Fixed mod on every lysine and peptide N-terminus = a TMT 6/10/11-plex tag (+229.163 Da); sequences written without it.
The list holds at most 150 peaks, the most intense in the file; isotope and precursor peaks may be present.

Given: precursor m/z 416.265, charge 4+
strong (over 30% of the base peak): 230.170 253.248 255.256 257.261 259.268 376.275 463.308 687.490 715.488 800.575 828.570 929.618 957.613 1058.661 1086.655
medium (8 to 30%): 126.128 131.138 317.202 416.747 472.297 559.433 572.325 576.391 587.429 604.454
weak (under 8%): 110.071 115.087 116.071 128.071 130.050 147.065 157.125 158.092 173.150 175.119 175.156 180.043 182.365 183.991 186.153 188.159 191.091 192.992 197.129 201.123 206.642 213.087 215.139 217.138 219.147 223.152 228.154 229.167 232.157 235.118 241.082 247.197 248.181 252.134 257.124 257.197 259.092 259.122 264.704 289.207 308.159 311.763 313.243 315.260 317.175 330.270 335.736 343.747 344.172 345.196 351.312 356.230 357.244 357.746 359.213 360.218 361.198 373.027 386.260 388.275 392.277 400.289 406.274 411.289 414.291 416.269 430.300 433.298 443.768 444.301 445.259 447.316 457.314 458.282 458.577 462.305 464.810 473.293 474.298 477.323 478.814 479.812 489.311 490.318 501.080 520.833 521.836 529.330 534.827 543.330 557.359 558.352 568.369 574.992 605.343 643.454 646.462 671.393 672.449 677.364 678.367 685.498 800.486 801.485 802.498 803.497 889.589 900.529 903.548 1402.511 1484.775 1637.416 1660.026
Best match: KQIEELSK
ID confidence: confident
Competing matches: none close
Modifications: only the fixed ones
Molecular formula: C66[13C]12H135N14[15N]3O21
Calculated monoisotopic mass: 1661.0332 Da
Matched intensity: 61%
Bonds covered: 7 of 7
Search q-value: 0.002
Precursor neutral mass: 1661.031 Da
Order taken from the database: none
Peak annotations: 376.275: y1, 463.308: y2, 232.157: y2²⁺, 576.391: y3, 587.429: b1, 715.488: b2, 828.570: b3, 957.613: b4, 1086.655: b5, 223.152: y2-H2O²⁺, 406.274: b3-NH3²⁺, 534.827: b5-H2O²⁺, 559.433: a1, 687.490: a2, 800.575: a3, 929.618: a4, 1058.661: a5, 201.123: internal-LS, 241.082: internal-EE-H2O, 259.092: internal-EE, 230.170: intact tag, 126.128: reporter ion, 131.138: reporter ion

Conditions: The sample comes from Lathyrus oleraceus subsp. oleraceus. The sample: material: seed protein isolate. Protease: trypsin. Instrument used: Q Exactive.